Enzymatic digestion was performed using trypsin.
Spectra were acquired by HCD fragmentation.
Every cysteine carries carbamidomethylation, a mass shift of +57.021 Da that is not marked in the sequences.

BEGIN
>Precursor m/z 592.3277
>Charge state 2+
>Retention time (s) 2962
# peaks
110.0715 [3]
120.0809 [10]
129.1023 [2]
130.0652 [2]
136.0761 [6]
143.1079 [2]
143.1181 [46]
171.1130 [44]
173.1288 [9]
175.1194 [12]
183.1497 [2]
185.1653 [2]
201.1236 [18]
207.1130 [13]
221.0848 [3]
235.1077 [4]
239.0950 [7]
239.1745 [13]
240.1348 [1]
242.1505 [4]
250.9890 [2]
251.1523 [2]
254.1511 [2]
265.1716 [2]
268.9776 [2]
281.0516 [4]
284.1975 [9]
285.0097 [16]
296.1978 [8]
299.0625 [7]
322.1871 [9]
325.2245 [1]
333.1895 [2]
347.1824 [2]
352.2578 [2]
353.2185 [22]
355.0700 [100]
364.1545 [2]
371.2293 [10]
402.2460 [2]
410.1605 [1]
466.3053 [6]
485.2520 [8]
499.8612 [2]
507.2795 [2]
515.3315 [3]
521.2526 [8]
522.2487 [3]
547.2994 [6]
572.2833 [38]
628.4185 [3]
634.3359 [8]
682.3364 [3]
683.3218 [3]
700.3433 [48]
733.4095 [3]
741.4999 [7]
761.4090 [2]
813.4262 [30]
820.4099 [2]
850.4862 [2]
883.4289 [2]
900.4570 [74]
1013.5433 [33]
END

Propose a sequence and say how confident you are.
AVISLQSYFR
Estimated confidence: confident, 99%

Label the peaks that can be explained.
immonium F: 120.0809
immonium Y: 136.0761
a2+: 143.1181
b2+: 171.1130
internal IS-CO: 173.1288
y1+: 175.1194
internal IS: 201.1236
internal LQ: 242.1505
b3+: 284.1975
y2+: 322.1871
b4-H2O+: 353.2185
b4+: 371.2293
b5-H2O+: 466.3053
y3+: 485.2520
y8++: 507.2795
y4+: 572.2833
y5-H2O+: 682.3364
y5-NH3+: 683.3218
y5+: 700.3433
y6+: 813.4262
y7-NH3+: 883.4289
y7+: 900.4570
y8+: 1013.5433